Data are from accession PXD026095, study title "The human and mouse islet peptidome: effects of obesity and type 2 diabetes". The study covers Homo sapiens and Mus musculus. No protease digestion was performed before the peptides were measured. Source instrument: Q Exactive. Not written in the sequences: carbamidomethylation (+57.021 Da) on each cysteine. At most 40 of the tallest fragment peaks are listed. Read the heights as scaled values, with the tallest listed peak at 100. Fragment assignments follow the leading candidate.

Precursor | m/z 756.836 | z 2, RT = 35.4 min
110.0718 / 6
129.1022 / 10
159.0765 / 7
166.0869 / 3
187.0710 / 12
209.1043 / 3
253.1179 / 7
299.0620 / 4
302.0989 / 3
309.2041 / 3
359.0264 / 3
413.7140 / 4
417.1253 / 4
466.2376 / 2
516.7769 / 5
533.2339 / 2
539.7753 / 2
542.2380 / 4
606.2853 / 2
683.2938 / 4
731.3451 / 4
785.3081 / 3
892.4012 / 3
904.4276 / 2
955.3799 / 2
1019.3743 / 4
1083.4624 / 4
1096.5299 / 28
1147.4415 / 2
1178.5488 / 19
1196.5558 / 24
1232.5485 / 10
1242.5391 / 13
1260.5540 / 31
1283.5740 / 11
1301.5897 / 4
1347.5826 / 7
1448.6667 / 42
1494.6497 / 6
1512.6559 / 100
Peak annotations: 166.0869: y1 +F | 253.1179: y2 +S | 606.2853: y10²⁺ | 187.0710: b2 +GE | 302.0989: b3 +D | 417.1253: b4 +D | 785.3081: b7 +PDR | 1019.3743: b9 +SM(+15.99) | 1260.5540: b11 +KL | 1347.5826: b12 +S | 539.7753: y9-H2O²⁺ | 955.3799: b9-CH4SO | 1196.5558: b11-CH4SO | 1242.5391: b11-H2O | 159.0765: a2 | 1512.6559: prec
Top hit: GEDDPDRSM(+15.99)KLSF
Confidence in the match: confident, 99%
PTMs: oxidation on M9
Molecular formula: C62H97N17O25S
Theoretical neutral mass: 1511.6562 Da
Intensity explained: 55%
Protein's organism: Mus musculus
Measured neutral mass: 1511.657 Da
Order taken from the database: G1-E2, P5-R7, S8-M9, K10-L11